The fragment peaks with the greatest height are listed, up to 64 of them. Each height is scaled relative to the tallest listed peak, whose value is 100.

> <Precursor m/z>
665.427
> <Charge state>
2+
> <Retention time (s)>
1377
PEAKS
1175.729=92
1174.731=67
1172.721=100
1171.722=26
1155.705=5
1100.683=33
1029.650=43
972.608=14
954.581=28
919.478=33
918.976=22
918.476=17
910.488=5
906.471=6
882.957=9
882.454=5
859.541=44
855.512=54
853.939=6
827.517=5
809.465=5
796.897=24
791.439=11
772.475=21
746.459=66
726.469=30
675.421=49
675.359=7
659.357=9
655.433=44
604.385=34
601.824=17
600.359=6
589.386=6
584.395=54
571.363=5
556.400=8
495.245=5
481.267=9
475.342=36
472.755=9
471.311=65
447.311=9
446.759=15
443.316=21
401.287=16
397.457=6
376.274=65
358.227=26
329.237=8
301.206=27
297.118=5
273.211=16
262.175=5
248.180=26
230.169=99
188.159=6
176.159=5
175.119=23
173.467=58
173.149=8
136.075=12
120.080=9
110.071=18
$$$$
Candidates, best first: {"[TMT6plex]-AGLLAAEVK[TMT6plex]": "confident"}
Modifications: a TMT 6/10/11-plex tag on the N-terminus and a TMT 6/10/11-plex tag on K9
Formula: C55[13C]8H110N12[15N]2O16
Calculated monoisotopic mass: 1328.8433 Da
Share of listed intensity explained: 50%
Cleavages seen: 8 of 8
Organism: Chaetomium thermophilum
Neutral mass: 1328.839 Da
Matched peaks: {"whole tag": 230.169, "a(1)": 273.211, "b(1)": 301.206, "b(2)": 358.227, "y(1)": 376.274, "a(3)": 443.316, "b(3)": 471.311, "y(2)": 475.342, "a(4)": 556.400, "b(4)": 584.395, "y(3)": 604.385, "b(5)": 655.433, "y(4)": 675.421, "b(6)": 726.469, "y(5)": 746.459, "a(7)": 827.517, "b(7)": 855.512, "y(6)": 859.541, "b(8)": 954.581, "y(8)": 1029.650}

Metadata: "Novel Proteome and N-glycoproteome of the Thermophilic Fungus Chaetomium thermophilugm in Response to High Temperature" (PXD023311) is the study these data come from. The sample analysed here came from Thermochaetoides thermophila. Recorded for this sample: strain: CGMCC 3.17990; material: mycelium; medium: CCM medium; time: 3 days growth; temperature: 30, 50 and 55 °C mixed in one TMT set; fraction: 11. Enzyme: trypsin. Instrument and fragmentation method: Q Exactive Plus, HCD.